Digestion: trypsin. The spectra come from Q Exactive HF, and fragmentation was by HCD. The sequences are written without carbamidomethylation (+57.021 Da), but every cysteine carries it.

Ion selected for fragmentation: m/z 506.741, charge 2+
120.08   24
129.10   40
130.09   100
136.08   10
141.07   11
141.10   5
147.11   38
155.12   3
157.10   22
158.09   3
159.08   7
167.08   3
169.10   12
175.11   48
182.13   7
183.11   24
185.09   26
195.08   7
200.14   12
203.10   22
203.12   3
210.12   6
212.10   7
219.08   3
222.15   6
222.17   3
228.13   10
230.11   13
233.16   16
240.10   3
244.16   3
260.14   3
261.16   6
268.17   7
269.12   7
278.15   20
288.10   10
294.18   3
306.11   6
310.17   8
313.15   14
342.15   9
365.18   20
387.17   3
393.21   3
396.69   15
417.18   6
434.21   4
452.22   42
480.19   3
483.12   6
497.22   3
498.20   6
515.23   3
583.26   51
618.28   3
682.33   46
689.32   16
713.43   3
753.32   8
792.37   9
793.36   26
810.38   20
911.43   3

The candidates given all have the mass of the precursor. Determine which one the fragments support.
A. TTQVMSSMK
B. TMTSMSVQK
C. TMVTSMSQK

Candidate A.

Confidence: firm
Fragment assignments:
| m/z | ion |
|---|---|
| 129.10 | y1-H2O |
| 130.09 | y1-NH3 |
| 147.11 | y1 |
| 175.11 | a2 |
| 185.09 | b2-H2O |
| 200.14 | int QV-CO |
| 203.10 | b2 |
| 212.10 | int TQ-H2O |
| 219.08 | int MS |
| 228.13 | int QV |
| 230.11 | int TQ |
| 260.14 | y2-H2O |
| 278.15 | y2 |
| 288.10 | int MSS-H2O |
| 306.11 | int MSS |
| 313.15 | b3-H2O |
| 365.18 | y3 |
| 396.69 | y7-H2O 2+ |
| 434.21 | y4-H2O |
| 452.22 | y4 |
| 583.26 | y5 |
| 682.33 | y6 |
| 792.37 | y7-H2O |
| 793.36 | y7-NH3 |
| 810.38 | y7 |
| 911.43 | y8 |